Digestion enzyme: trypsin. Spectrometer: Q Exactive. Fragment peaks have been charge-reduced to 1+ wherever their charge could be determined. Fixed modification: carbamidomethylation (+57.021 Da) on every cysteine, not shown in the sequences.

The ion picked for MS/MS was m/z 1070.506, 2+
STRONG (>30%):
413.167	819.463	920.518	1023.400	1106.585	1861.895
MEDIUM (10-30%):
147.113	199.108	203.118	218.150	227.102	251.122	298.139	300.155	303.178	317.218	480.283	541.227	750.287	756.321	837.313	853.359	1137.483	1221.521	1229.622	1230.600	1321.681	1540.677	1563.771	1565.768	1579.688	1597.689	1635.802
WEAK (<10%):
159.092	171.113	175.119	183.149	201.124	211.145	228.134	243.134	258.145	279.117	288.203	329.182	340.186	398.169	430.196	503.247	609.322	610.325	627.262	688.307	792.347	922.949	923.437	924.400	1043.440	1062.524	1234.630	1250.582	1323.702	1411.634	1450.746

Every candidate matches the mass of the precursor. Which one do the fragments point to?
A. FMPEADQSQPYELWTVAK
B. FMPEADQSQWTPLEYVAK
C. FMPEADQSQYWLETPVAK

The answer is FMPEADQSQWTPLEYVAK, option B.

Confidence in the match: secure
Annotated peaks:
1861.895 → y16
819.463 → y7
920.518 → y8
1106.585 → y9
413.167 → int. PEAD
1321.681 → y11
298.139 → int. PEA
480.283 → y4
1635.802 → y14
218.150 → y2
251.122 → a2
147.113 → y1
541.227 → int. PEADQ
317.218 → y3
922.949 → y16-NH3^2
340.186 → int. PLE
503.247 → int. PLEY
201.124 → y2-NH3
159.092 → Imm-W
279.117 → b2
609.322 → y5